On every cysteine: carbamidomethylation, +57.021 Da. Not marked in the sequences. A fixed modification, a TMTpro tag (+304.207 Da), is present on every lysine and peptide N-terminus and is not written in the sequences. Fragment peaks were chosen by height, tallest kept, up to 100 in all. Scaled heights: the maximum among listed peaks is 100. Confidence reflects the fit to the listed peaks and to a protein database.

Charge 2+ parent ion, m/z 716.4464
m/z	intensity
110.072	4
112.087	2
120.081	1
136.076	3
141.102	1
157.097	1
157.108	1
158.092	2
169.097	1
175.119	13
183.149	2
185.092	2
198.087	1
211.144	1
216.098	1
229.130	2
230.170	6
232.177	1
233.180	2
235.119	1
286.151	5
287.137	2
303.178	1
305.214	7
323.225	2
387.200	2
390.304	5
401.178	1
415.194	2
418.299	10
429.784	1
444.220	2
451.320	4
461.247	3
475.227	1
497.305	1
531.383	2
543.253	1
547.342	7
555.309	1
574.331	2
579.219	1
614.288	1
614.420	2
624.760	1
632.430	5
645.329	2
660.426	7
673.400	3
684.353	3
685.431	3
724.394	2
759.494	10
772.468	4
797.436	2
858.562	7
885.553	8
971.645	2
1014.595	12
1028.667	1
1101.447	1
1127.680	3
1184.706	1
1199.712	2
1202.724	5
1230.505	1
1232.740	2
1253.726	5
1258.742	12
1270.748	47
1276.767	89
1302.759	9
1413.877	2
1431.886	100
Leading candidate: IEIVVLGTGAR (secure)
PTMs: only the fixed ones
Formula: C58[13C]7H115N15[15N]2O18
Calculated mass: 1430.8782 Da
Error: +0.1 ppm
Explained intensity: 49%
Protein: NADH dehydrogenase [ubiquinone] 1 alpha subcomplex assembly factor 3 (NDUFAF3, A0A9F5IRL0)
Protein positions: 110-120
Protein's organism: Python bivittatus
Peak labels:
m/z 175.119: y(1)
m/z 303.178: y(3)
m/z 461.247: y(5)
m/z 574.331: y(6)
m/z 673.400: y(7)
m/z 772.468: y(8)
m/z 885.553: y(9)
m/z 1014.595: y(10)
m/z 418.299: b(1)
m/z 547.342: b(2)
m/z 660.426: b(3)
m/z 759.494: b(4)
m/z 858.562: b(5)
m/z 971.645: b(6)
m/z 1028.667: b(7)
m/z 157.108: y(1)-H2O
m/z 158.092: y(1)-NH3
m/z 229.130: y(2)-NH3
m/z 286.151: y(3)-NH3
m/z 387.200: y(4)-NH3
m/z 444.220: y(5)-NH3
m/z 390.304: a(1)
m/z 632.430: a(3)
m/z 1431.886: precursor
m/z 198.087: int GTG-H2O
m/z 216.098: int GTG
m/z 287.137: int GTGA
m/z 112.087: imm(R-NH3)
m/z 305.214: whole tag

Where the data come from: The sample was sourced from Python bivittatus. Recorded for this sample: material: heart ventricle tissue; mixed: pooled feeding timepoints (TMT multiplex). Enzyme used for proteolysis: trypsin. The mass spectrometer used for acquisition was Q Exactive HF-X. Peaks come from MaxQuant's processed lists, in which most multiply charged fragments are given as 1+.